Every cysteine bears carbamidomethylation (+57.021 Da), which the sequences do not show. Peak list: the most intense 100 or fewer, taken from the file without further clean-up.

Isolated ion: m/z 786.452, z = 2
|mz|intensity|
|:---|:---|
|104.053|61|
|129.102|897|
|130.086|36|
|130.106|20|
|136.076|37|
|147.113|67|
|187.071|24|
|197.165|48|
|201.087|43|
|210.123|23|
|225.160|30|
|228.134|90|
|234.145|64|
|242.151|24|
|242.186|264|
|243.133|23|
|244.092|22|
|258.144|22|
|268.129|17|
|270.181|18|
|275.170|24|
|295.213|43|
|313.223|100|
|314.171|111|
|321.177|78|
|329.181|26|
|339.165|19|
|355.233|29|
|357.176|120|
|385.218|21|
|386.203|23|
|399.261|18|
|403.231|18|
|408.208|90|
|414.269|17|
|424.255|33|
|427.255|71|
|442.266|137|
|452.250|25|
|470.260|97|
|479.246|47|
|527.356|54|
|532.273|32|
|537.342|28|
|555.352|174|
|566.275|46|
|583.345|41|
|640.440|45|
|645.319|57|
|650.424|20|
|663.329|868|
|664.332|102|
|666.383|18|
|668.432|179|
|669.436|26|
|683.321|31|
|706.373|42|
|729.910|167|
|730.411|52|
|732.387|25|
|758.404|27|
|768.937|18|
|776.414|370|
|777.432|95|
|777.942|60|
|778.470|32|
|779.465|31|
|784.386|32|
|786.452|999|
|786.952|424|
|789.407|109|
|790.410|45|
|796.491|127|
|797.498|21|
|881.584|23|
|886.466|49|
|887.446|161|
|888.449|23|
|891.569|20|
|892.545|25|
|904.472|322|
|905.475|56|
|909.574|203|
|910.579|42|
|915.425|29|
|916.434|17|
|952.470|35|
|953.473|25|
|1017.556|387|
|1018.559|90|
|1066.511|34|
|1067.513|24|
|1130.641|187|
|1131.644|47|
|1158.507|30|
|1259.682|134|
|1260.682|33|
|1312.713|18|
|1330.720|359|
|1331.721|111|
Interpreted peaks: {"129.102": "y1-H2O", "130.086": "y1-NH3", "130.106": "y1-H2O iso1", "147.113": "y1", "201.087": "int. AE", "225.160": "b2-NH3", "234.145": "y2", "242.151": "int. LQ", "242.186": "b2", "243.133": "int. EL", "295.213": "b3-H2O", "313.223": "b3", "314.171": "int. AEL", "321.177": "y3", "329.181": "int. KAE", "355.233": "int. LLQ", "408.208": "y4", "414.269": "a4", "424.255": "b4-H2O", "427.255": "int. AELL", "442.266": "b4", "479.246": "y5", "527.356": "a5", "537.342": "b5-H2O", "555.352": "b5", "566.275": "y6", "640.440": "a6", "645.319": "y7-H2O", "650.424": "b6-H2O", "663.329": "y7", "664.332": "y7 iso1", "668.432": "b6", "669.436": "b6 iso1", "729.910": "y14++", "730.411": "y14++ iso1", "758.404": "y8-H2O", "776.414": "y8", "786.452": "parent++", "786.952": "parent++ iso1", "796.491": "b7", "797.498": "b7 iso1", "881.584": "a8", "886.466": "y9-H2O", "887.446": "y9-NH3", "888.449": "y9-NH3 iso1", "891.569": "b8-H2O", "892.545": "b8-NH3", "904.472": "y9", "905.475": "y9 iso1", "909.574": "b8", "910.579": "b8 iso1", "1017.556": "y10", "1018.559": "y10 iso1", "1130.641": "y11", "1131.644": "y11 iso1", "1259.682": "y12", "1260.682": "y12 iso1", "1312.713": "y13-H2O", "1330.720": "y13", "1331.721": "y13 iso1"}
Sequences that fit:
* LKAELLQLPSASSSK: almost certain, 99%
Elemental formula: C69H122N18O23
Monoisotopic mass: 1570.8930 Da
Matched intensity: 84%
Bond coverage: 14 of 14
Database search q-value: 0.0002
Precursor neutral mass: 1570.889 Da

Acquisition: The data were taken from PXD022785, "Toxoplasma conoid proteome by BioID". This one is from Toxoplasma gondii RH. Cleavage enzyme: trypsin. MS/MS acquired on Q Exactive.